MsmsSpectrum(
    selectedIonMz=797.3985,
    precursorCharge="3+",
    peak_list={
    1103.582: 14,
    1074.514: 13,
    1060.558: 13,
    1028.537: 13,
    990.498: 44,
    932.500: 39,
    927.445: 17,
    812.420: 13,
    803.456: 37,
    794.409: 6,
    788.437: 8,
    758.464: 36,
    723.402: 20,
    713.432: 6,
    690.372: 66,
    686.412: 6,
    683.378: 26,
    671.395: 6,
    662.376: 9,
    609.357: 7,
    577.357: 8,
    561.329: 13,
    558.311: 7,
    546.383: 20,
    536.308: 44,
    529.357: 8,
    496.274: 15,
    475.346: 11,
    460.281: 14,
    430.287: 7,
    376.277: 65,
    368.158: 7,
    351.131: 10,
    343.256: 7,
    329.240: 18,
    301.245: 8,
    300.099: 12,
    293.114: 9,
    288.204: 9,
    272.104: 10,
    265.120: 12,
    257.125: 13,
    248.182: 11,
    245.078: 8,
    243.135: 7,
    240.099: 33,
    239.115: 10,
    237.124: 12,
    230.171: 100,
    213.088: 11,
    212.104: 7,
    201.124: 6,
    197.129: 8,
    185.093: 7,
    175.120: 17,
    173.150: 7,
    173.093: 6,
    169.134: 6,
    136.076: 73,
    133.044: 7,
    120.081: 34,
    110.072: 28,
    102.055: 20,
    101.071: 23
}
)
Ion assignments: 376.28 is y1 +K[+229.1629] | 536.31 is y2 +C[+57.0215] | 683.38 is y3 +F | 812.42 is y4 +E | 927.45 is y5 +D | 1074.51 is y6 +F | 329.24 is b1 +[+229.1629]-V | 460.28 is b2 +M | 561.33 is b3 +T | 690.37 is b4 +E | 803.46 is b5 +L | 932.50 is b6 +E | 1060.56 is b7 +Q | 794.41 is y4-H2O | 301.25 is a1 | 662.38 is a4 | 101.07 is Q immonium | 102.06 is E immonium | 120.08 is F immonium | 133.04 is C(cam) immonium | 230.17 is cleaved tag
First choice: [+229.1629]-VMTELEQQQFDEFC[+57.0215]K[+229.1629]
Confidence in the match: very high, 99%
Share of listed intensity explained: 50% | Cleavages seen: 13 of 14 | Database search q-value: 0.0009 | Protein: Small vasohibin-binding protein (SVBP, Q8N300) | Location: 45-59 | Observed mass: 2389.174 Da

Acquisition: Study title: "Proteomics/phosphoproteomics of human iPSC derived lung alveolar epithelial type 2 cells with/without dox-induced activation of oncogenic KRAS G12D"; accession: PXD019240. The biological material was derived from Homo sapiens. The sample: strain: iPSC line with NKX2-1 GFP and SFTPC tdTomato reporters; material: iPSC-derived alveolar epithelial type 2 cells; genotype: doxycycline-inducible KRAS G12D in AAVS1; extract: whole proteome; tmt mix: doxycycline vs vehicle. Digestion protease: trypsin. Spectrometer: Q Exactive HF-X. Fragments with a clear isotope pattern were recalculated as singly charged ions.